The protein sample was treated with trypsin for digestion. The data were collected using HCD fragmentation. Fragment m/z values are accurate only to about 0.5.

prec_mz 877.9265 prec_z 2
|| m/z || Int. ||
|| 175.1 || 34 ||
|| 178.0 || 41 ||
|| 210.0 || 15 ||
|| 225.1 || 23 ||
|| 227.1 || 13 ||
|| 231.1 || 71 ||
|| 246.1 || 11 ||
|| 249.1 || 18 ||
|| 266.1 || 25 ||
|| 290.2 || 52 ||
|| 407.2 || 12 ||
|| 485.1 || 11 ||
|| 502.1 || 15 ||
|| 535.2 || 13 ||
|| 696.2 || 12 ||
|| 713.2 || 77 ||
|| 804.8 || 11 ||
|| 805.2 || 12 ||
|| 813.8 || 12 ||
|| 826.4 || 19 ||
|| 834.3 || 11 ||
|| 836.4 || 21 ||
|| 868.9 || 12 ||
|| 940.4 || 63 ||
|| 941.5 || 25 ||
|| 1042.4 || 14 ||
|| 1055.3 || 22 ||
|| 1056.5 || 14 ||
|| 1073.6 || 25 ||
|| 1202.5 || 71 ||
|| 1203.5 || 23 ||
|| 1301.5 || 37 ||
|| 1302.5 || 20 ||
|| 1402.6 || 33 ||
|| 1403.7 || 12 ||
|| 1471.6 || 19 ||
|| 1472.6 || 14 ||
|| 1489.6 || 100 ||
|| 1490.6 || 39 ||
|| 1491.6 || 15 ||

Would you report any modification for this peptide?
The answer is no.

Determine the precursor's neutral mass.
Taking the proton mass 1.00728 off the m/z and then multiplying by 2 gives 1753.838 Da.

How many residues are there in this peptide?
It contains 15 residues.

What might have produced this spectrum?
KHSTVFDNLPNPDDR (confidence 0.99)

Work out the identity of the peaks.
175.1	y1
249.1	b2-NH3
266.1	b2
290.2	y2
485.1	y4-NH3
502.1	y4
535.2	b5-H2O
696.2	y6-NH3
713.2	y6
804.8	y14-H2O^2
813.8	y14^2
826.4	y7
868.9	parent-H2O^2
940.4	y8
941.5	y8 M+1
1042.4	b9
1055.3	y9
1056.5	y9 M+1
1202.5	y10
1203.5	y10 M+1
1301.5	y11
1302.5	y11 M+1
1402.6	y12
1403.7	y12 M+1
1471.6	y13-H2O
1489.6	y13
1490.6	y13 M+1

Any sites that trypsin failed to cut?
1, after K1.

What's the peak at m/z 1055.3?
The ion at m/z 1055.3 is y9, corresponding to the last 9 residues (DNLPNPDDR), charge 1+.

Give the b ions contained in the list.
b2 and b9.